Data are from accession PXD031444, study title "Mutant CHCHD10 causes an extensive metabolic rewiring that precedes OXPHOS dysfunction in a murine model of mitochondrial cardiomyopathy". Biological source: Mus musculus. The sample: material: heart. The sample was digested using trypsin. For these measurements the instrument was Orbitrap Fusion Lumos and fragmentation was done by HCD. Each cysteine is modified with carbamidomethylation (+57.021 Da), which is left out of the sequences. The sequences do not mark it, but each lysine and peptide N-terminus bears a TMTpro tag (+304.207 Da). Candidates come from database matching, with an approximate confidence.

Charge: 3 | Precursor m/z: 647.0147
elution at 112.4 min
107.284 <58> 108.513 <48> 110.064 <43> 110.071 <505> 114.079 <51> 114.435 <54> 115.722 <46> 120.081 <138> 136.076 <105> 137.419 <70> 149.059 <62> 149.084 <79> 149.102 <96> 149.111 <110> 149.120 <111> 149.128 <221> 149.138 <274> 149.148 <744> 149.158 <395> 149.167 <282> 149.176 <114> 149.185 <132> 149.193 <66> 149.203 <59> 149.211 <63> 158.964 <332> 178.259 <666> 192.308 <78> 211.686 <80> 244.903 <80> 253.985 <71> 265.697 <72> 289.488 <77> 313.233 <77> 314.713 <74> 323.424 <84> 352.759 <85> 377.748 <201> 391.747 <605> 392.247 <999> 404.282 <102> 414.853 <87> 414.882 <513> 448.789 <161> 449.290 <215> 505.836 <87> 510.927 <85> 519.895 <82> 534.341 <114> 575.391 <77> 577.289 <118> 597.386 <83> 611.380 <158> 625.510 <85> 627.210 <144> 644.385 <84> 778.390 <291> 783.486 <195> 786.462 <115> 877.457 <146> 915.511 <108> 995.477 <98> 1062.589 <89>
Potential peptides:
1. SEEQVFEAALAWVR - 90%
Modifications: only the fixed ones | Molecular formula: C82[13C]7H136N20[15N]2O26 | Matched intensity: 18% | Source protein: Kelch-like protein 18 (Klhl18, E9Q4F2) | Protein positions: 197-210 | Organism: Mus musculus | Order not fixed by the main ion series: E2-Q4, L10-R14
Assigned peaks:
120.08: imm(F)
392.25: b1
644.39: y5
778.39: b4
786.46: y7
877.46: b5
915.51: y8
1062.59: y9